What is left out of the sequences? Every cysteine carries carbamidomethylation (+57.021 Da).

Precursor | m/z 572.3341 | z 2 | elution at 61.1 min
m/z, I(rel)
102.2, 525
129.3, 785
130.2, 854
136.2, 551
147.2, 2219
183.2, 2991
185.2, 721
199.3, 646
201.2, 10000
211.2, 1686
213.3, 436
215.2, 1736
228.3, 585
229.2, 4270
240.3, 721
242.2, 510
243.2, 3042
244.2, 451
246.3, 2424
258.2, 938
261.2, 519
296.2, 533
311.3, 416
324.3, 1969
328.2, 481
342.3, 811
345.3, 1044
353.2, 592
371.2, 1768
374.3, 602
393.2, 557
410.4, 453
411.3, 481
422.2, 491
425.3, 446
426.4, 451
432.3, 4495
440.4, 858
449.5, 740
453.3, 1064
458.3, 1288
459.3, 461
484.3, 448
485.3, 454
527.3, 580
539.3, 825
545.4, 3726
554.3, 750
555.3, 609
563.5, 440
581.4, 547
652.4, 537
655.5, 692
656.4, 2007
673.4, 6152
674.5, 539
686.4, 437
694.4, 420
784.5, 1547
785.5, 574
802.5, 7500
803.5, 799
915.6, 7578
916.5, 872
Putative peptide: EVLEQISVVK (near certain, 99%)
Modified residues: none | Elemental formula: C51H90N12O17 | Calculated mass: 1142.6547 Da | Explained intensity: 70% | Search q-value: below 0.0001 | Residues whose order the peaks leave open: E1-V2
Labelled peaks:
mz,ion
102.2,a1
130.2,y1-NH3
147.2,y1
201.2,a2
211.2,b2-H2O
229.2,b2
246.3,y2
324.3,b3-H2O
342.3,b3
345.3,y3
432.3,y4
453.3,b4-H2O
458.3,y8++
527.3,y5-H2O
545.4,y5
563.5,prec-H2O++
581.4,b5-H2O
655.5,y6-H2O
656.4,y6-NH3
673.4,y6
674.5,y6 M+1
694.4,b6-H2O
784.5,y7-H2O
802.5,y7
803.5,y7 M+1
915.6,y8
916.5,y8 M+1

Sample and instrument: Peptides were generated by digestion with trypsin. Spectra were acquired on Orbitrap Fusion Lumos. Fragments were measured at unit resolution, so match them within 0.5 m/z.